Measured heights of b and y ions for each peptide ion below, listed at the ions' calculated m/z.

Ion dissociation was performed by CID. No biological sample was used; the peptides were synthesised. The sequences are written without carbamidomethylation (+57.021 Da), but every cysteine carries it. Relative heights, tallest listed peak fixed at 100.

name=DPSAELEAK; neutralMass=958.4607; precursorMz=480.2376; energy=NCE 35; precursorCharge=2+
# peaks
#1 147.113	2.5 = y1
#2 213.087	47.1 = b2
#3 218.150	34.9 = y2
#4 295.163	1.1 = y5++
#5 300.119	22.9 = b3
#6 330.682	0.2 = y6++
#7 347.193	16.1 = y3
#8 371.156	10.5 = b4
#9 374.198	29.4 = y7++
#10 422.724	63.1 = y8++
#11 460.277	30.7 = y4
#12 500.199	17.0 = b5
#13 589.319	83.3 = y5
#14 613.283	12.1 = b6
#15 660.356	61.1 = y6
#16 742.325	41.9 = b7
#17 747.388	100.0 = y7
#18 813.362	10.9 = b8
#19 844.441	0.9 = y8
$$$$

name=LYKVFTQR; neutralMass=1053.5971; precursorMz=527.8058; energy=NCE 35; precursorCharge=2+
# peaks
#1 175.119	6.7 = y1
#2 252.663	0.4 = b4++
#3 276.150	0.5 = y4++
#4 277.155	10.4 = b2
#5 303.178	2.6 = y2
#6 325.685	0.9 = y5++
#7 376.721	0.7 = b6++
#8 389.732	83.2 = y6++
#9 404.225	13.5 = y3
#10 405.250	13.1 = b3
#11 440.750	1.7 = b7++
#12 471.264	29.1 = y7++
#13 504.318	45.4 = b4
#14 551.294	89.1 = y4
#15 650.362	100.0 = y5
#16 651.386	32.2 = b5
#17 752.434	1.9 = b6
#18 778.457	40.3 = y6
#19 880.493	4.3 = b7
#20 941.520	2.0 = y7
$$$$

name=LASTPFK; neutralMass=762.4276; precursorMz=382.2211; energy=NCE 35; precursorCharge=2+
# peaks
#1 147.113	0.8 = y1
#2 185.128	31.9 = b2
#3 272.160	2.4 = b3
#4 290.160	0.3 = y5++
#5 294.181	0.6 = y2
#6 325.679	0.1 = y6++
#7 373.208	100.0 = b4
#8 391.234	2.4 = y3
#9 470.261	0.1 = b5
#10 492.282	2.5 = y4
#11 579.314	85.5 = y5
#12 617.329	0.5 = b6
#13 650.351	12.1 = y6
$$$$

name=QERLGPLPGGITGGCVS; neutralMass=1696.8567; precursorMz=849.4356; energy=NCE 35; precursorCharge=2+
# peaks
#1 258.108	0.6 = b2
#2 365.149	1.7 = y3
#3 414.210	4.2 = b3
#4 422.170	1.3 = y4
#5 446.256	0.6 = b8++
#6 479.192	2.6 = y5
#7 503.277	0.5 = b10++
#8 527.294	6.0 = b4
#9 580.240	12.4 = y6
#10 584.315	4.7 = b5
#11 610.343	2.0 = b12++
#12 638.854	1.3 = b13++
#13 667.365	4.0 = b14++
#14 681.368	2.2 = b6
#15 693.324	6.2 = y7
#16 720.885	4.2 = y15++
#17 750.345	4.6 = y8
#18 785.406	12.5 = y16++
#19 794.452	73.3 = b7
#20 796.914	44.2 = b16++
#21 807.367	4.8 = y9
#22 891.505	2.5 = b8
#23 904.419	100.0 = y10
#24 948.526	2.7 = b9
#25 1005.548	3.0 = b10
#26 1017.503	1.1 = y11
#27 1114.556	7.5 = y12
#28 1118.632	17.5 = b11
#29 1171.578	11.6 = y13
#30 1219.679	10.8 = b12
#31 1276.701	3.0 = b13
#32 1284.662	4.3 = y14
#33 1333.722	3.1 = b14
#34 1440.763	1.8 = y15
#35 1493.753	0.3 = b15
#36 1569.805	0.1 = y16
#37 1592.821	0.1 = b16
$$$$

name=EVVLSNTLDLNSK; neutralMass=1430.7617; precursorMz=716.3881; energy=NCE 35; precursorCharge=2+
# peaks
#1 229.118	9.2 = b2
#2 234.145	6.2 = y2
#3 328.187	18.8 = b3
#4 348.188	19.9 = y3
#5 441.271	15.1 = b4
#6 452.740	0.3 = y8++
#7 461.272	16.1 = y4
#8 496.256	0.9 = y9++
#9 528.303	8.4 = b5
#10 552.798	16.0 = y10++
#11 576.299	43.7 = y5
#12 602.333	44.1 = y11++
#13 642.346	3.9 = b6
#14 689.383	29.2 = y6
#15 743.393	6.8 = b7
#16 790.430	20.5 = y7
#17 856.477	11.3 = b8
#18 904.473	47.2 = y8
#19 971.504	9.2 = b9
#20 991.505	100.0 = y9
#21 1084.589	15.0 = b10
#22 1104.589	59.2 = y10
#23 1198.631	10.5 = b11
#24 1203.658	22.0 = y11
#25 1285.663	4.0 = b12
$$$$

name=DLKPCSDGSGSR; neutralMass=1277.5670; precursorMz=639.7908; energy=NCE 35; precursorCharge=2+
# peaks
#1 229.118	0.2 = b2
#2 262.151	0.1 = y2
#3 319.172	0.2 = y3
#4 357.213	1.7 = b3
#5 406.204	0.2 = y4
#6 437.192	0.1 = b8++
#7 454.266	0.5 = b4
#8 461.688	8.7 = y9++
#9 463.226	9.6 = y5
#10 480.708	0.1 = b9++
#11 509.219	0.1 = b10++
#12 525.735	25.6 = y10++
#13 578.253	0.6 = y6
#14 582.277	42.3 = y11++
#15 614.297	0.7 = b5
#16 665.285	1.5 = y7
#17 701.329	0.8 = b6
#18 816.356	4.6 = b7
#19 825.316	1.8 = y8
#20 873.377	0.1 = b8
#21 922.368	100.0 = y9
#22 960.409	0.2 = b9
#23 1017.431	0.1 = b10
#24 1050.463	0.6 = y10
#25 1104.463	0.4 = b11
$$$$

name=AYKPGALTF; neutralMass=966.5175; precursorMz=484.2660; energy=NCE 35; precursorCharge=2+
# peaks
#1 166.086	19.1 = y1
#2 235.108	17.1 = b2
#3 259.142	0.5 = b5++
#4 267.134	25.6 = y2
#5 294.661	0.1 = b6++
#6 351.203	0.4 = b7++
#7 363.203	17.7 = b3
#8 367.216	1.0 = y7++
#9 380.218	6.9 = y3
#10 401.727	25.9 = b8++
#11 448.747	5.1 = y8++
#12 451.255	1.1 = y4
#13 460.255	0.8 = b4
#14 508.277	0.5 = y5
#15 517.277	1.6 = b5
#16 588.314	13.2 = b6
#17 605.329	100.0 = y6
#18 701.398	33.4 = b7
#19 733.424	63.8 = y7
#20 802.446	42.1 = b8
#21 896.488	1.5 = y8
$$$$

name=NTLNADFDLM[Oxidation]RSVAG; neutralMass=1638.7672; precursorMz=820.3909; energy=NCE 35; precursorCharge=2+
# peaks
#1 246.145	0.3 = y3
#2 329.182	3.0 = b3
#3 333.177	1.1 = y4
#4 375.202	0.3 = y7++
#5 443.225	3.4 = b4
#6 489.278	9.9 = y5
#7 506.250	1.0 = y9++
#8 514.262	7.2 = b5
#9 599.282	0.6 = y11++
#10 629.289	6.8 = b6
#11 636.313	9.5 = y6
#12 654.306	17.2 = b11++
#13 656.304	2.4 = y12++
#14 697.822	32.3 = b12++
#15 712.846	11.2 = y13++
#16 747.356	66.2 = b13++
#17 749.397	9.0 = y7
#18 763.369	2.3 = y14++
#19 776.357	9.4 = b7
#20 782.875	100.0 = b14++
#21 864.424	11.3 = y8
#22 891.384	6.3 = b8
#23 1004.468	4.0 = b9
#24 1011.493	11.5 = y9
#25 1126.520	14.6 = y10
#26 1151.504	6.2 = b10
#27 1197.557	10.3 = y11
#28 1307.605	7.0 = b11
#29 1311.600	13.5 = y12
#30 1394.637	4.7 = b12
#31 1424.684	1.8 = y13
#32 1493.705	1.1 = b13
#33 1525.732	0.1 = y14
$$$$

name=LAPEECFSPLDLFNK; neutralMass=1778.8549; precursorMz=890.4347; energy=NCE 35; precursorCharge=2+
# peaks
#1 261.156	0.9 = y2
#2 282.181	0.1 = b3
#3 408.224	4.0 = y3
#4 411.224	0.4 = b4
#5 423.740	0.1 = y7++
#6 467.256	0.1 = y8++
#7 521.308	5.9 = y4
#8 540.266	1.0 = b5
#9 620.805	0.2 = y10++
#10 636.335	4.2 = y5
#11 685.326	0.4 = y11++
#12 700.297	2.2 = b6
#13 749.419	0.6 = y6
#14 749.848	0.6 = y12++
#15 798.374	100.0 = y13++
#16 833.893	5.0 = y14++
#17 846.472	14.5 = y7
#18 847.365	13.0 = b7
#19 933.504	11.4 = y8
#20 934.398	10.1 = b8
#21 1031.450	0.2 = b9
#22 1080.572	5.8 = y9
#23 1144.534	2.5 = b10
#24 1240.603	5.7 = y10
#25 1259.561	3.2 = b11
#26 1369.646	3.5 = y11
#27 1372.645	3.4 = b12
#28 1498.688	0.5 = y12
#29 1519.714	2.8 = b13
#30 1595.741	1.4 = y13
#31 1633.757	0.9 = b14
#32 1666.778	0.1 = y14
$$$$

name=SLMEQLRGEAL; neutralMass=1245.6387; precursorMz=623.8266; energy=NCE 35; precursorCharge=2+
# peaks
#1 201.123	3.3 = b2
#2 203.139	11.0 = y2
#3 329.698	0.6 = y6++
#4 332.164	2.7 = b3
#5 332.182	2.7 = y3
#6 389.203	8.2 = y4
#7 429.729	1.0 = b7++
#8 458.239	8.7 = b8++
#9 458.248	8.7 = y8++
#10 461.206	5.0 = b4
#11 522.761	20.6 = b9++
#12 523.769	30.5 = y9++
#13 545.304	20.1 = y5
#14 558.279	100.0 = b10++
#15 580.311	1.3 = y10++
#16 589.265	5.6 = b5
#17 658.388	10.4 = y6
#18 702.349	8.1 = b6
#19 786.447	9.7 = y7
#20 858.450	26.7 = b7
#21 915.472	17.5 = b8
#22 915.489	17.5 = y8
#23 1044.514	35.6 = b9
#24 1046.530	10.7 = y9
#25 1115.551	6.8 = b10
$$$$